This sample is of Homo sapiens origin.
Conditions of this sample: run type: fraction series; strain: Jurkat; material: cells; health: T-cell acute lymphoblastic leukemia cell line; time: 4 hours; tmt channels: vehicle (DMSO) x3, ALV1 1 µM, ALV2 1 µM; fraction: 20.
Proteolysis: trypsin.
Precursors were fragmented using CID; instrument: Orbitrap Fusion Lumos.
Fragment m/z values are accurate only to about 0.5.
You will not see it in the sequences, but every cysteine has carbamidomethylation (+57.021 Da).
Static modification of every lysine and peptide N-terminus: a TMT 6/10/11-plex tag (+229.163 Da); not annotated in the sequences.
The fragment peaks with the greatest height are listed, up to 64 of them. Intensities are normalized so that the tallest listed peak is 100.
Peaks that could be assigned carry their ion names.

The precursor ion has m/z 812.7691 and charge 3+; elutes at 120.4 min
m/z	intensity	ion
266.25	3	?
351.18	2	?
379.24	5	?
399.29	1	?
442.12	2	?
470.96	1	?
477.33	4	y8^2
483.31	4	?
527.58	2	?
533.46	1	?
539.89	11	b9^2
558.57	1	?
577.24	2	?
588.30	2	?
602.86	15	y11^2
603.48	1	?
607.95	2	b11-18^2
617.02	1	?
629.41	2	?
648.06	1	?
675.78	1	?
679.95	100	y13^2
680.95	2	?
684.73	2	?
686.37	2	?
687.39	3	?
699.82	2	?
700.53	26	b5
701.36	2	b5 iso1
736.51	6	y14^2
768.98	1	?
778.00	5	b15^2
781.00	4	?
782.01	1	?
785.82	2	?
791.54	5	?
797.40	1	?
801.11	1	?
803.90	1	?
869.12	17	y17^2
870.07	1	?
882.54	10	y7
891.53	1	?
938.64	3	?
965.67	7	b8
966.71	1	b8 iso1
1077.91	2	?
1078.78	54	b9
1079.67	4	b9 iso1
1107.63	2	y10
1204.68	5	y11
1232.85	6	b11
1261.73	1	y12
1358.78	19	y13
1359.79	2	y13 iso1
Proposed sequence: TVQAAPPALPGPPGAPVNM[+15.9949]YSR 99%
PTMs: oxidation on M19 | Elemental formula: C106[13C]4H175N28[15N]O31S | Calculated mass: 2435.2834 Da | Error: +0.8 ppm | Bond coverage: 8 of 21 | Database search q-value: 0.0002 | Source protein: Protein transport protein Sec16A (SEC16A, O15027) | Position in protein: 2163-2184 | Taxon: Homo sapiens | Measured neutral mass: 2435.285 Da | Order not fixed by the main ion series: T1-A5, P6-A8, P13-G14, P16-R22